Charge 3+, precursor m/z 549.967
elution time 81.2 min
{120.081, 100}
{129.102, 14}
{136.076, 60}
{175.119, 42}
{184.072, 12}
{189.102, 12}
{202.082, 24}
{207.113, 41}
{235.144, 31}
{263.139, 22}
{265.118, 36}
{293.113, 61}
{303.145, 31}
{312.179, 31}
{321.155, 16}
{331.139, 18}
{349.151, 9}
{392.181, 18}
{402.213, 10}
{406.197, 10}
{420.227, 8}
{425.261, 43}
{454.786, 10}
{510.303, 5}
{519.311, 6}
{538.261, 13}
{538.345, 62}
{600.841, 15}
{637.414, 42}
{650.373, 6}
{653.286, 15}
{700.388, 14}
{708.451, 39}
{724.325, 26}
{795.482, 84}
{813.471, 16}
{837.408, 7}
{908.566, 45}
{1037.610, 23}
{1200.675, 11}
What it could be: {"GGSFVYELSAVLIHR": 0.99}
Modifications: none
Elemental formula: C76H118N20O21
Bonds covered: 12 of 14
Residues whose order the peaks leave open: G1-S3
What each peak is:
| m/z | ion |
|---|---|
| 120.081 | F immonium |
| 136.076 | Y immonium |
| 175.119 | y(1) |
| 184.072 | b(3)-H2O |
| 202.082 | b(3) |
| 235.144 | int(VY-CO) |
| 263.139 | int(VY) |
| 265.118 | int(YE-CO) |
| 293.113 | int(YE) |
| 312.179 | y(2) |
| 321.155 | a(4) |
| 331.139 | b(4)-H2O |
| 349.151 | b(4) |
| 392.181 | int(VYE) |
| 406.197 | int(YEL) |
| 425.261 | y(3) |
| 454.786 | y(8)++ |
| 510.303 | y(9)-H2O++ |
| 519.311 | y(9)++ |
| 538.345 | y(4) |
| 600.841 | y(10)++ |
| 637.414 | y(5) |
| 650.373 | y(11)++ |
| 708.451 | y(6) |
| 795.482 | y(7) |
| 908.566 | y(8) |
| 1037.610 | y(9) |
| 1200.675 | y(10) |

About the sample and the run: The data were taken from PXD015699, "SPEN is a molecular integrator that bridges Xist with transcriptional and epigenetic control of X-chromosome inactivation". This one is from Mus musculus. Experimental condition: material: nuclear extract; extract: GFP-trap immunoprecipitate. Digestion: trypsin. The mass spectrometer used was Q Exactive HF-X, with HCD as the fragmentation method.